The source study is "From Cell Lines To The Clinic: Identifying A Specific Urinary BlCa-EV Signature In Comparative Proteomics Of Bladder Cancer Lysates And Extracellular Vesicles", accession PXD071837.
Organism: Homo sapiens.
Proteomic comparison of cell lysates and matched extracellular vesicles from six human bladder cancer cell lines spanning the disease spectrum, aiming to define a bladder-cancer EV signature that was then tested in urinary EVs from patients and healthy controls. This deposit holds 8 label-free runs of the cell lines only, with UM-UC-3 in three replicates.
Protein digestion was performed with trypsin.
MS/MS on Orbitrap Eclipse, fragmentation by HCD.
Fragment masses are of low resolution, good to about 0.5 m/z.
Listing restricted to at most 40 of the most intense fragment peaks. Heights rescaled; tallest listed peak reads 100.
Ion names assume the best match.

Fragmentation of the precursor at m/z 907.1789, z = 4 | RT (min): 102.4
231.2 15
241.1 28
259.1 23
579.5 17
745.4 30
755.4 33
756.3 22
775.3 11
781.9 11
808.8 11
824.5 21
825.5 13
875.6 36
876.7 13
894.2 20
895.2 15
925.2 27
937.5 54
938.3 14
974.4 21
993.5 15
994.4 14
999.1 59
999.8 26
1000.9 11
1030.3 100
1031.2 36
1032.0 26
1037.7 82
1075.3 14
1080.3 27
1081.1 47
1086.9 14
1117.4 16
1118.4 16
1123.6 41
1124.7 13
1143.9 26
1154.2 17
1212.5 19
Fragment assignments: 755.4 -> y7 | 925.2 -> y16²⁺ | 1030.3 -> y18²⁺ +PL | 1086.9 -> y19²⁺ +L | 1143.9 -> y20²⁺ +N | 1212.5 -> y21²⁺ +H | 894.2 -> y24³⁺ +GSI | 937.5 -> y25³⁺ +E | 999.1 -> y27³⁺ +GQ | 1080.3 -> y29³⁺ +ED | 1123.6 -> y30³⁺ +E | 259.1 -> b2 +EE | 241.1 -> b2-H2O | 231.2 -> a2
Putative peptide: EEEEDGQEGSIHNLPLVTSQRPFYDGPMPTPR, 90%
Error: +2.0 ppm | Matched intensity: 46% | Observed mass: 3624.686 Da | Order taken from the database: E4-D5, G6-Q7, G9-I11, P15-L16, V17-D25, G26-R32